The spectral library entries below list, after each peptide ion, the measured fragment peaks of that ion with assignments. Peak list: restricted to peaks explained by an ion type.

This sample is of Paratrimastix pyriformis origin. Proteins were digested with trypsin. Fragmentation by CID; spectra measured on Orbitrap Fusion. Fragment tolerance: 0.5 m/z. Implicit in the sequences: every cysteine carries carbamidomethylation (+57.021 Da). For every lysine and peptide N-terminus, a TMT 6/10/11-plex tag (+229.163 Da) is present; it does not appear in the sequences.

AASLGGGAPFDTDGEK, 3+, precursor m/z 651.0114
372.2 | 13 b2
376.3 | 24 y1
407.8 | 14 b8++
456.3 | 5 b9++
505.3 | 5 y2
529.9 | 6 b10++
560.4 | 37 y8-H2O++
562.3 | 18 y3
569.3 | 100 y8++
572.3 | 4 b4
587.3 | 3 b11++
604.8 | 3 y9++
633.4 | 4 y10++
637.9 | 17 b12++
668.4 | 2 b6-H2O
677.4 | 10 y4
695.3 | 5 b13++
723.9 | 6 b14++
743.5 | 14 b7
778.3 | 6 y5
788.4 | 25 b15++
814.6 | 94 b8
875.5 | 2 y6-H2O
893.4 | 5 y6
1058.6 | 4 b10
1119.7 | 5 y8-H2O
1137.6 | 13 y8
Confidence: confident

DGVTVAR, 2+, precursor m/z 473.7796
158.1 | 14 y1-NH3
175.2 | 41 y1
229.2 | 16 y2-NH3
328.2 | 8 y3-NH3
345.2 | 47 y3 or b1
402.2 | 10 b2
446.3 | 8 y4
464.8 | 48 prec-H2O++
501.3 | 18 b3
584.3 | 20 b4-H2O or y6-H2O
602.3 | 100 y6
603.4 | 5 y6 isotope
673.4 | 7 a5
683.4 | 13 b5-H2O
701.4 | 67 b5
772.4 | 69 b6
Confidence: confident

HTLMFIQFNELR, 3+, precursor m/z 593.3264
288.3 | 11 y2
291.3 | 7 b3++
356.8 | 22 b4++
394.7 | 14 y6-H2O++
403.7 | 13 y6++
430.3 | 83 b5++
460.3 | 19 y7++
486.8 | 54 b6++
531.3 | 29 y4
533.8 | 14 y8++
541.8 | 4 b7-H2O++
550.8 | 100 b7++
581.3 | 30 b3
624.4 | 28 b8++
661.3 | 4 y5-NH3
678.4 | 66 y5
679.5 | 7 y5 isotope
681.4 | 10 b9++
712.4 | 29 b4
713.3 | 5 b4 isotope
745.9 | 20 b10++
789.4 | 10 y6-NH3
802.4 | 14 b11++
806.6 | 88 y6
859.5 | 32 b5
860.6 | 4 b5 isotope
919.6 | 17 y7
972.7 | 15 b6
1066.7 | 8 y8
Confidence: confident

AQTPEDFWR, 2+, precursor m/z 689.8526
273.3 | 4 a1
301.3 | 10 b1
344.2 | 5 y2-NH3
361.2 | 2 y2
429.3 | 14 b2
502.3 | 5 a3
508.3 | 95 y3
509.2 | 8 y3 isotope
530.3 | 22 b3
623.2 | 19 y4
680.9 | 21 prec-H2O++
728.4 | 4 a5
756.4 | 19 b5
849.5 | 21 y6
871.4 | 100 b6
950.5 | 8 y7
1018.6 | 21 b7
1060.6 | 3 y8-H2O
1061.6 | 5 y8-NH3
1078.6 | 11 y8
1176.7 | 3 a8
1204.7 | 10 b8
Confidence: confident